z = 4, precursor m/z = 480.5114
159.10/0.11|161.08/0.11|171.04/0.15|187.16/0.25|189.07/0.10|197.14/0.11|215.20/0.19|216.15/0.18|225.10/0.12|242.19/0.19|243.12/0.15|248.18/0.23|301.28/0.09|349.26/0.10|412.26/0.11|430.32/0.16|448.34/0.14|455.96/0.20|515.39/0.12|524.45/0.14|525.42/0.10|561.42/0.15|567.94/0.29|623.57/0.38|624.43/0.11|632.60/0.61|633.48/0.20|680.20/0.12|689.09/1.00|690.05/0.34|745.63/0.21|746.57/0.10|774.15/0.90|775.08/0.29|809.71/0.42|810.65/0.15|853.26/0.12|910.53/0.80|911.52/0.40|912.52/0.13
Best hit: ITSAGLIESHPHDISITK
How sure: 0.99
Molecular formula: C84H139N23O28
Monoisotopic mass: 1918.0160 Da
Precursor mass error: +0.3 ppm
Matched intensity: 72%
Bond coverage: 12 of 17
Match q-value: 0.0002
Observed mass: 1918.016 Da
What each peak is:
187.16: a2
197.14: b2-H2O
215.20: b2
248.18: y2
412.26: b5-H2O
430.32: b5
448.34: y4
455.96: y8^2
515.39: a6 or y9-H2O^2
524.45: y9^2
561.42: y5
567.94: y10^2
623.57: y11-H2O^2
632.60: y11^2
680.20: b13^2 or y12-H2O^2
689.09: y12^2
745.63: y13^2
774.15: y14^2
809.71: y15^2
853.26: y16^2
910.53: y8
911.52: y8 isotope

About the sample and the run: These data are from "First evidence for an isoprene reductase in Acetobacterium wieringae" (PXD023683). Protease: trypsin. Run on Orbitrap Fusion Lumos, fragmented with HCD. Fragment masses are of low resolution, good to about 0.5 m/z.